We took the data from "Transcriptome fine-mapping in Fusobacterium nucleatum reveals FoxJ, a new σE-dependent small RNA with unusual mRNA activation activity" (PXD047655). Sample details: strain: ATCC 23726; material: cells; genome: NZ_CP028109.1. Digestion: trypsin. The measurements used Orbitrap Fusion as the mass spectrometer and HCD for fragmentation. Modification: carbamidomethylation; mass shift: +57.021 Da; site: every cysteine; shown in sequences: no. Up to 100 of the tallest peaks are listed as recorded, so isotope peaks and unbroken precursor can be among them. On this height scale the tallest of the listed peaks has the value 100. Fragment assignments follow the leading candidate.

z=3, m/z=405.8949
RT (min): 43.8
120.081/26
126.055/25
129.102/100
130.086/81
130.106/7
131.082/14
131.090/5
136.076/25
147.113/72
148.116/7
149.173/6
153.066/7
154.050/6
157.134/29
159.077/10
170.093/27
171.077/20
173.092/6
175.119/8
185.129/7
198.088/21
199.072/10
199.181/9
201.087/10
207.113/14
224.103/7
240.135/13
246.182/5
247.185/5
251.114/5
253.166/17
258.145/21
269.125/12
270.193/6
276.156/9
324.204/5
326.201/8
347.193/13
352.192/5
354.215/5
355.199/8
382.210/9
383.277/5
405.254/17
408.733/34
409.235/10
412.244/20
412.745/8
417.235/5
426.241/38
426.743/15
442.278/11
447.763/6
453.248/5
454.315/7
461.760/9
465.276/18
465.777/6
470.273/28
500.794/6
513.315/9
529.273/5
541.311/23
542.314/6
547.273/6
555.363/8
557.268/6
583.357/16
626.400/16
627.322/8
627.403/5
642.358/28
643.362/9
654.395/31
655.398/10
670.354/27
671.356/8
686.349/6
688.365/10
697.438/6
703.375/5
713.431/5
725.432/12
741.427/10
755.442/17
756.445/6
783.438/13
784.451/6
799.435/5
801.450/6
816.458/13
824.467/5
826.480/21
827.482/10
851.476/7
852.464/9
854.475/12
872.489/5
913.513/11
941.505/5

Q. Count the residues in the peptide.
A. Peptide length = 11 residues.

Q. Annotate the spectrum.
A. 147.11 y1 +K, 276.16 y2 +E, 347.19 y3 +A, 547.27 y5 +AE, 703.38 y6 +R, 352.19 y6++, 816.46 y7 +L, 408.73 y7++, 465.28 y8++ +I, 500.79 y9++ +A, 129.10 y1-H2O, 130.09 y1-NH3, 258.15 y2-H2O, 686.35 y6-NH3, 799.44 y7-NH3, 198.09 b2-H2O, 199.07 b2-NH3, 269.13 b3-H2O, 382.21 b4-H2O, 326.20 b6-H2O++, 851.48 b8-H2O, 852.46 b8-NH3, 426.24 b8-H2O++, 461.76 b9-H2O++, 383.28 ILR internal, 454.32 AILR internal, 470.27 LRAE internal, 130.11 y1-H2O M+1, 131.09 y1-NH3 M+1, 148.12 y1 M+1, 409.24 y7++ M+1, 426.74 b8-H2O++ M+1, 465.78 y8++ M+1

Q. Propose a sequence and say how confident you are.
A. QSAILRAEAEK 99%